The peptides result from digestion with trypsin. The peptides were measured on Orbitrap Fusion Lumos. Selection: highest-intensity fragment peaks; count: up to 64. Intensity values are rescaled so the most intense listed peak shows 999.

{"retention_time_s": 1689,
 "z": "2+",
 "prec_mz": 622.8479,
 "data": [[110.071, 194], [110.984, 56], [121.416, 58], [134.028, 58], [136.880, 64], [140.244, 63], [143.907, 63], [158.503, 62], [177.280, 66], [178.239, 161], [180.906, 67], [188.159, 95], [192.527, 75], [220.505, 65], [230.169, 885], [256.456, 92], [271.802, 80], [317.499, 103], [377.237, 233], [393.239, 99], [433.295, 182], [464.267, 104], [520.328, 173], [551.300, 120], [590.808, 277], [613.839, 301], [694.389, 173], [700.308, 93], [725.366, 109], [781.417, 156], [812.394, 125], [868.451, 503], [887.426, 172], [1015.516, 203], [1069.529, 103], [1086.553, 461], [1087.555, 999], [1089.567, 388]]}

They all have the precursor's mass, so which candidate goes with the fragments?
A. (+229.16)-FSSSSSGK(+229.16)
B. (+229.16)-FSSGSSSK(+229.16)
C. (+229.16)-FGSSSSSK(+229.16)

Option A. Per candidate, the matched b and y ions number 10 for A, 6 for B and 2 for C.

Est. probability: 0.99
Fragment ions: y2 at 433.295; y3 at 520.328; y5 at 694.389; y6 at 781.417; y7 at 868.451; b1 at 377.237; b2 at 464.267; b3 at 551.300; b5 at 725.366; b6 at 812.394; precursor-H2O++ at 613.839; cleaved tag at 230.169